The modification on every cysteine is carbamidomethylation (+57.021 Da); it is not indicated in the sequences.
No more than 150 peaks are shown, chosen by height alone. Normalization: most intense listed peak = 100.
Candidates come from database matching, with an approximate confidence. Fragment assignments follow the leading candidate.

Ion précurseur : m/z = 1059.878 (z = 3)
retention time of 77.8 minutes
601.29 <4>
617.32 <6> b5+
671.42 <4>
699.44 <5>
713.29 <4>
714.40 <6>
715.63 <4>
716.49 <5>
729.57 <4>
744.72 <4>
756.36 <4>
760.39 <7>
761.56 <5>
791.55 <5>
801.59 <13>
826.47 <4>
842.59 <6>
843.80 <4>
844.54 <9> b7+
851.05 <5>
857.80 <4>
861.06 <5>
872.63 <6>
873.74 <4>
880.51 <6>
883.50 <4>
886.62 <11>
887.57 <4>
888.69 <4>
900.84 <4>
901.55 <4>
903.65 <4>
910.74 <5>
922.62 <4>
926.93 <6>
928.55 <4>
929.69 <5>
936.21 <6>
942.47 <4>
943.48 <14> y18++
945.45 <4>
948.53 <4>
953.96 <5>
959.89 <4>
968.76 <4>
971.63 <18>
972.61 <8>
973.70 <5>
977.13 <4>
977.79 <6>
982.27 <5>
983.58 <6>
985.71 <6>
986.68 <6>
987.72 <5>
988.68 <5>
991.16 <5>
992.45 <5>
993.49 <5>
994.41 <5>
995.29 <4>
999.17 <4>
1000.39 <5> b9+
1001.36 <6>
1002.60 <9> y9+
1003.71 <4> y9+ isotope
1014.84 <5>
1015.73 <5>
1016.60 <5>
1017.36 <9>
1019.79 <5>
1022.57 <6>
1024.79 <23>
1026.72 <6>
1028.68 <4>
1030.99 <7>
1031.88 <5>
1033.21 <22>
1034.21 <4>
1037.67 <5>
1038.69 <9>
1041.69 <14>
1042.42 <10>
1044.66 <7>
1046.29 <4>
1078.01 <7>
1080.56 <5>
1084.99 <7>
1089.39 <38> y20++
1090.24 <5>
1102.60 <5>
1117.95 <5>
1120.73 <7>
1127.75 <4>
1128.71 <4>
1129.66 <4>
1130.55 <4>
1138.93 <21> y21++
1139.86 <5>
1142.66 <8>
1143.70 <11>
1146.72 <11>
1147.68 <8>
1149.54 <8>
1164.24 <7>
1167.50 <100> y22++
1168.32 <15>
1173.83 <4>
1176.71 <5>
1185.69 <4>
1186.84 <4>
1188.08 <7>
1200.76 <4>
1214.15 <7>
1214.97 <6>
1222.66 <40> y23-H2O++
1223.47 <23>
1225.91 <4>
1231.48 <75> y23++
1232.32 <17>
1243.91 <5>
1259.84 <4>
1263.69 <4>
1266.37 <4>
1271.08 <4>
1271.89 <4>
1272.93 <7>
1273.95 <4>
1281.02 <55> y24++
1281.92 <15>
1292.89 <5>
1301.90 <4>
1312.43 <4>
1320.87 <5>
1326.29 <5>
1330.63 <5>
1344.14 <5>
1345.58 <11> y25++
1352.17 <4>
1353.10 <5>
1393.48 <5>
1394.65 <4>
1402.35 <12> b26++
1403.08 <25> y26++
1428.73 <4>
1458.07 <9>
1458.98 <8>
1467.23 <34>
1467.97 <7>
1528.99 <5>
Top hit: MIENEVQGVEYIAVNTDAQALN(deam)LSKAEVK, tentative; MIENEVQGVEYIAVNTDAQ(deam)ALNLSKAEVK, speculative; MIENEVQGVEYIAVN(deam)TDAQALNLSKAEVK, speculative
The doubt is over which residue is modified.
Source protein: Cell division protein FtsZ (ftsZ, P17865)
Protein's organism: Bacillus subtilis
Neutral mass: 3176.612 Da

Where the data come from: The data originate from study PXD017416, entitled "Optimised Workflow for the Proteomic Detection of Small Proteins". In terms of species, the sample is from Bacillus subtilis subsp. subtilis str. 168. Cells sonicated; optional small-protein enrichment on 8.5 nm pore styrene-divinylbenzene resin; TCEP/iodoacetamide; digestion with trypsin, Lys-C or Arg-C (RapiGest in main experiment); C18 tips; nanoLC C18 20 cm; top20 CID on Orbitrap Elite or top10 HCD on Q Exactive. Conditions of this sample: strain: 168 trp+; material: cells (intracellular proteins); extract: Arg-C digest; method: LTQ Orbitrap Elite, CID. Digestion enzyme: trypsin. Fragmentation was done with CID. The fragment scans are low resolution (about ±0.5 m/z).